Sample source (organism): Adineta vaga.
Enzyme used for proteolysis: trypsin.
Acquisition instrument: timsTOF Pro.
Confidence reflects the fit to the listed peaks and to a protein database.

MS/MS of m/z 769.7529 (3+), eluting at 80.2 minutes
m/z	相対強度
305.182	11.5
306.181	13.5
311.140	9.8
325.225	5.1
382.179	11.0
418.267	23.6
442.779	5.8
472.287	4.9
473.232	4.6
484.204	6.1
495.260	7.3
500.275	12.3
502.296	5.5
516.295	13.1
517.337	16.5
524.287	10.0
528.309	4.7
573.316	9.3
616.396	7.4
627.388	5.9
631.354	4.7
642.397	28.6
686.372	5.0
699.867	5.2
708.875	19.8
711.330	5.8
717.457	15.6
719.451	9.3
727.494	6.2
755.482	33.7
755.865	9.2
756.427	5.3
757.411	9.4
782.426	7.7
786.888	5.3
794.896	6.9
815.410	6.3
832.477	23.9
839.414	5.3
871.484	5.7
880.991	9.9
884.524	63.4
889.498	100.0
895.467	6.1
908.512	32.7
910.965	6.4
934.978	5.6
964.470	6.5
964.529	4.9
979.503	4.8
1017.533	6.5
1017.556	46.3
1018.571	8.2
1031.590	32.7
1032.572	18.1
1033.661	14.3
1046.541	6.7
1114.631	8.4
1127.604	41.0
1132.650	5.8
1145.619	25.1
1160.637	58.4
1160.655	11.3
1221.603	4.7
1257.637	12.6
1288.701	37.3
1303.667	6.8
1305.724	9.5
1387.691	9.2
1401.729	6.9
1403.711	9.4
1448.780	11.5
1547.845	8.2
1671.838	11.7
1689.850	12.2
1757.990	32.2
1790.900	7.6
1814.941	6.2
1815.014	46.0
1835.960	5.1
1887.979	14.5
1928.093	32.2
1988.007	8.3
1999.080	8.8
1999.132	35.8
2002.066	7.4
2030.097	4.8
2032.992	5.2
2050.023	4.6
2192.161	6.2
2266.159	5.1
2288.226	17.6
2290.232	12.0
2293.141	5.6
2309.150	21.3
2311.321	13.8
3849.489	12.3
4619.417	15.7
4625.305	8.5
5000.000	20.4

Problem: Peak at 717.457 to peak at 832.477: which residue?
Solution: That is a gap of 115.020, so it matches aspartate (D) (residue mass 115.027).

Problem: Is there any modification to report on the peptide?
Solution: No.

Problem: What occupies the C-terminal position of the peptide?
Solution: K, that is, lysine.

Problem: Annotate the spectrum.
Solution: 305.182 y3 +TGK, 418.267 y4 +I, 517.337 y5 +V, 616.396 y6 +V, 717.457 y7 +T, 832.477 y8 +D, 889.498 y9 +G, 1017.556 y10 +Q, 1145.619 y11 +Q, 573.316 y11++, 325.225 b3 +KPV, 1790.900 b16, 871.484 y9-H2O, 500.275 y10-H2O++, 1127.604 y11-H2O, 1257.637 y12-NH3, 1403.711 y13-H2O, 786.888 b14-H2O++

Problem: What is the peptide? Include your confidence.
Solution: KPVYGVIEFEQQGDTVVITGK (prob. 0.99)

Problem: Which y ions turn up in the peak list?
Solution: y3, y4, y5, y6, y7, y8, y9, y10 and y11.